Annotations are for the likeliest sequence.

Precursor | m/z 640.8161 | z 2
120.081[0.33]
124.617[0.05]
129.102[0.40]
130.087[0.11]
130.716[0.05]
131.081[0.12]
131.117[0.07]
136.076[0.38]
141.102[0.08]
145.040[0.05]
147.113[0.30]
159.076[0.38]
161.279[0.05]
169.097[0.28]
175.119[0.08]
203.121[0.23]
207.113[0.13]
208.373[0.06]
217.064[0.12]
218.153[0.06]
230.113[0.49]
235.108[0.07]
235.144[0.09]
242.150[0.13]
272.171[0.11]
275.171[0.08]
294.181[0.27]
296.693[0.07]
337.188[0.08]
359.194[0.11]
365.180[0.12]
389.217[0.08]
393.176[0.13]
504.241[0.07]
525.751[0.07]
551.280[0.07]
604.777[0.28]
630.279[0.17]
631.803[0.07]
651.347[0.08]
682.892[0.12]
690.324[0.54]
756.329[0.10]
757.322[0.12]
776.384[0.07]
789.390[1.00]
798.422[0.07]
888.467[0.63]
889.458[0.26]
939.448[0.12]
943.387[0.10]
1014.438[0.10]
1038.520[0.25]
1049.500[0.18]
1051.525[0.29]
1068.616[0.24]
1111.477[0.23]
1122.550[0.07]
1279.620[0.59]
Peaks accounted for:
m/z 789.390: y7
m/z 888.467: y8
m/z 690.324: y6
m/z 230.113: b3
m/z 129.102: y1-18
m/z 159.076: b2
m/z 136.076: imm Y
m/z 147.113: y1
m/z 1051.525: y9
m/z 393.176: b4
m/z 207.113: internal-AY-28
m/z 131.081: a2
m/z 365.180: a4
m/z 130.087: y1-17
m/z 275.171: y3
m/z 389.217: y4
m/z 1122.550: y10
m/z 235.108: internal-AY
m/z 504.241: y5
m/z 218.153: y2
Proposed peptide: SAAYVVWDNGAK (almost certain, 99%)
Modifications: none; Calculated monoisotopic mass: 1279.6197 Da; Share of listed intensity explained: 49%; Neutral mass: 1279.618 Da; Order not shown by the fragments: S1-A2

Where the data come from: Species listed for the study: Spodoptera frugiperda and Trichoplusia ni. Experimental condition: strain: High Five; material: cells; extract: tryptic peptides, high pH reversed-phase prefractionated; method: MaxQuant Andromeda peak list, HCD FTMS. Digested with trypsin. Multiply charged fragments may be listed at their singly charged m/z, since the data were charge-deconvoluted.